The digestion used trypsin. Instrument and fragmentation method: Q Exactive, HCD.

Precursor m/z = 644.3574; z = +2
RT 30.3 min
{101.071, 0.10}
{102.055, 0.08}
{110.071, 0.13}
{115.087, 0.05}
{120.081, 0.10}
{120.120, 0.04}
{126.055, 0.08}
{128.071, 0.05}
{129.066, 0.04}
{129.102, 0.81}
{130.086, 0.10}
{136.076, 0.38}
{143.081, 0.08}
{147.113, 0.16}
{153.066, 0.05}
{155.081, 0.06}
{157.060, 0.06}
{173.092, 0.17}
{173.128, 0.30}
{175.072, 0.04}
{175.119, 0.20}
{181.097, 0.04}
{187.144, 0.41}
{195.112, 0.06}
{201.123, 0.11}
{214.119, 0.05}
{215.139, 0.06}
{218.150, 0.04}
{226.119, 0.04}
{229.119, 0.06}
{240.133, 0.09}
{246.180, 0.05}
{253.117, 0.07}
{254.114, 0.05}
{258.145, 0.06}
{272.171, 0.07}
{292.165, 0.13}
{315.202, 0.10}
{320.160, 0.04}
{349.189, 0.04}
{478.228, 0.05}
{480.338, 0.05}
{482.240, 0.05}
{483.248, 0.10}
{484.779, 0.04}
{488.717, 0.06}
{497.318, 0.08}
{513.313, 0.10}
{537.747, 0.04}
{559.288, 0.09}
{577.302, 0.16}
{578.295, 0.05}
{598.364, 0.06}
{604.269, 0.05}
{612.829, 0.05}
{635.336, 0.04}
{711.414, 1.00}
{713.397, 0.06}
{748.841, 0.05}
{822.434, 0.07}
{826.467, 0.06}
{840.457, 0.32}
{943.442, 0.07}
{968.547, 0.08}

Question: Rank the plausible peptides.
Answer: VGYKEPTPIQR - 0.99

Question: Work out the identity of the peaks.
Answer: y1 (175.119) | y4 (513.313) | y6 (711.414) | y7 (840.457) | y8 (968.547) | y8²⁺ (484.779) | b3 (320.160) | b5 (577.302) | b5-H2O (559.288) | a2 (129.102) | a3 (292.165) | KE-H2O internal (240.133) | KE internal (258.145) | GYK internal (349.189) | GYKE internal (478.228) | immonium Q (101.071) | immonium E (102.055) | immonium Y (136.076)

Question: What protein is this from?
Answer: Probable ATP-dependent RNA helicase DDX23 (Dmel\CG10333, Q9VJ74), residues 412 to 422 (shared; other genes: 1).

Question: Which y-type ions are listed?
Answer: y1, y4, y6, y7 and y8.